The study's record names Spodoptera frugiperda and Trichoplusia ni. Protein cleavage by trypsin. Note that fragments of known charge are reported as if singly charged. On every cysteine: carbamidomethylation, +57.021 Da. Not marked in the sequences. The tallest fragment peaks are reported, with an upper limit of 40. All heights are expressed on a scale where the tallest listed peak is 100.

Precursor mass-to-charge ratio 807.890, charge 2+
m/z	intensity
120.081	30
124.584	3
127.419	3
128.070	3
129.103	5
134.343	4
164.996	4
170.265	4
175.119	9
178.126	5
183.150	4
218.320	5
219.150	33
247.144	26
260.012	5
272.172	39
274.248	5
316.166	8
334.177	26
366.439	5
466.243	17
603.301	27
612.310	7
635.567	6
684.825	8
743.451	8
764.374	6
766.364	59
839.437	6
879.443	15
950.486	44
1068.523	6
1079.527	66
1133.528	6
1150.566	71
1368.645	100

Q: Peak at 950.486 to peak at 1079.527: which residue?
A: gap=129.041; residue=glutamate (E); residue mass=129.043

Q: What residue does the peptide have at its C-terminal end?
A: Arginine, written R.

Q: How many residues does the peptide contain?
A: Number of residues: 13.

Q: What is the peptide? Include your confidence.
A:
#1 FVSMAEAIYHYQR - 0.99

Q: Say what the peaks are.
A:
m/z 175.119: y_1
m/z 466.243: y_3
m/z 603.301: y_4
m/z 766.364: y_5
m/z 879.443: y_6
m/z 950.486: y_7
m/z 1079.527: y_8
m/z 1150.566: y_9
m/z 1368.645: y_11
m/z 684.825: y_11++
m/z 247.144: b_2
m/z 334.177: b_3
m/z 316.166: b_3-H2O
m/z 219.150: a_2
m/z 120.081: immonium F

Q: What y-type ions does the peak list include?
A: y1, y3, y4, y5, y6, y7, y8, y9 and y11.

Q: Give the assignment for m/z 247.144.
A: The identity of the m/z 247.144 peak is b_2: the first 2 residues (FV), charge 1+.